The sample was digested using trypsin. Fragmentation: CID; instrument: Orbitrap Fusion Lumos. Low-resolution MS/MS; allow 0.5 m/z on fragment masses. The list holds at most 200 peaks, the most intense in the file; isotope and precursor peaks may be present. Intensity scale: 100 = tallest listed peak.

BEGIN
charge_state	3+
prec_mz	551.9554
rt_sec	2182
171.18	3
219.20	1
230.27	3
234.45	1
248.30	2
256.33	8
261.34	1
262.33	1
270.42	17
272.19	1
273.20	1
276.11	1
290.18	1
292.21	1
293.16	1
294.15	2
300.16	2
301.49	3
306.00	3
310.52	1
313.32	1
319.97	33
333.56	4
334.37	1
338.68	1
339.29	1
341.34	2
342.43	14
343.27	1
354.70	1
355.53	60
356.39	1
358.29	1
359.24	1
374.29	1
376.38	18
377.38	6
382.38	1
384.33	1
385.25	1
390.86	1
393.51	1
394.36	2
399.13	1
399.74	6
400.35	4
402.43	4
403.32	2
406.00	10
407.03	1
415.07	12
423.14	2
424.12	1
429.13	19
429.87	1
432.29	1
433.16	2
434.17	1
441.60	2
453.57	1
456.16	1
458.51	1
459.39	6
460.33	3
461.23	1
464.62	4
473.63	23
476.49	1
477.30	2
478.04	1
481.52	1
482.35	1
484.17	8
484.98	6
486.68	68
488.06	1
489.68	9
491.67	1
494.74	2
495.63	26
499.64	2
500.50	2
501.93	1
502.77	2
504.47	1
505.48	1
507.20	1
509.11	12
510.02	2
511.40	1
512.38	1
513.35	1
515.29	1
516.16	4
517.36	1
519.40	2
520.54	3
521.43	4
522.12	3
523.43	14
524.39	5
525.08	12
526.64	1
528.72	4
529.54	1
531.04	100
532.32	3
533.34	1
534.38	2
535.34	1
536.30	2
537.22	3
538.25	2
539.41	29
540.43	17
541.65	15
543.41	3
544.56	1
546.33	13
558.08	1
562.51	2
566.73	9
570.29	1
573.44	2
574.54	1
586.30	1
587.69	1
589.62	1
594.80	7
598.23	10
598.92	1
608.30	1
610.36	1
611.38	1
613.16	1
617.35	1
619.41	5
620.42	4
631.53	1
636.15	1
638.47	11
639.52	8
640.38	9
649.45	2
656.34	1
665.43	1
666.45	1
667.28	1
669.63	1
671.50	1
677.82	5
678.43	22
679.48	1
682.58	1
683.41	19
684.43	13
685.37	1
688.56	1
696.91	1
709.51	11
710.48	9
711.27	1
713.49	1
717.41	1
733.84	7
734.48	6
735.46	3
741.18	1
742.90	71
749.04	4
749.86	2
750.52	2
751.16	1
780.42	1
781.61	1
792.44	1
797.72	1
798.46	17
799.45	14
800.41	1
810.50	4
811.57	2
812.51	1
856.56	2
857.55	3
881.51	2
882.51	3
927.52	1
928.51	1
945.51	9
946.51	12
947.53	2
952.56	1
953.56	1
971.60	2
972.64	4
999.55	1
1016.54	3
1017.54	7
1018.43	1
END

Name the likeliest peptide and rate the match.
[TMT6plex]-ATHVAFDC[Carbamidomethyl]M[Oxidation]K[TMT6plex]
Match confidence: confident, 99%

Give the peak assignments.
270.42 b3^2 | 319.97 b4^2 | 342.43 y3^2 | 355.53 b5^2 | 376.38 y1 | 377.38 y1 M+1 | 402.43 b2 | 429.13 b6^2 | 473.63 y5^2 | 486.68 b7^2 | 509.11 y6^2 | 521.43 b3-H2O | 523.43 y2 | 524.39 y2 M+1 | 539.41 b3 | 546.33 precursor-H2O^3 | 566.73 b8^2 | 638.47 b4 | 683.41 y3 | 709.51 b5 | 798.46 y4 | 856.56 b6 | 945.51 y5 | 971.60 b7 | 1016.54 y6

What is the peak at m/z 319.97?
m/z 319.97 is due to b4^2, that is, the first 4 residues (ATHV), charge 2+.

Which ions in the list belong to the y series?
y1, y2, y3, y4, y5 and y6.

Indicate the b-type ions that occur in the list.
b2, b3, b4, b5, b6, b7 and b8.

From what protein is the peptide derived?
1-acyl-sn-glycerol-3-phosphate acyltransferase epsilon (AGPAT5, Q9NUQ2), residues 210 to 219.